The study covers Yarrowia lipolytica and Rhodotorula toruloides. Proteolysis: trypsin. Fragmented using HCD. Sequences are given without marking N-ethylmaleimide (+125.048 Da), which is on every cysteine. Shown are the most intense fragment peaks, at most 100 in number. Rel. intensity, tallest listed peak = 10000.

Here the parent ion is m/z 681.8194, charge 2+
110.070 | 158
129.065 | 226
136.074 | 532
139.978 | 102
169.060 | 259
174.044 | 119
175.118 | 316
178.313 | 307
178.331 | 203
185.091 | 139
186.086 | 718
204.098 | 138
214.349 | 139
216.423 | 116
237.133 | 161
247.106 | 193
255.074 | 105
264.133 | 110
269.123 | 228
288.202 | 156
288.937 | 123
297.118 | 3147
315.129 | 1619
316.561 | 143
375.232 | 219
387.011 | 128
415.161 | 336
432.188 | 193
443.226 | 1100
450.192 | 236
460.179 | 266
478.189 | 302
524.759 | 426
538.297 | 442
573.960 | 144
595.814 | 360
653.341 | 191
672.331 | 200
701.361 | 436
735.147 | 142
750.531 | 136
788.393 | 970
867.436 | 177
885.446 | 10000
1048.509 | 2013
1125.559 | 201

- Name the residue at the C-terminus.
  R (arginine).

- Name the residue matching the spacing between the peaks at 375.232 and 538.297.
  Measured gap 163.065 versus residue mass 163.063: a match to tyrosine (Y).

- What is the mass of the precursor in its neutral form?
  Evaluating 2 × (m/z − 1.00728) gives 1361.624 Da.

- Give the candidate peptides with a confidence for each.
  EGQYPSYYTVR
Confidence: high, 99%

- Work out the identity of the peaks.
  885.446: y(7); 297.118: b(3)-18; 1048.509: y(8); 315.129: b(3); 443.226: y(7)^2; 788.393: y(6); 186.086: internal GQ; 136.074: imm. Y; 538.297: y(4); 701.361: y(5); 524.759: y(8)^2; 175.118: y(1); 478.189: b(4); 460.179: b(4)-18; 169.060: b(2)-18; 375.232: y(3); 867.436: y(7)-18; 185.091: internal PS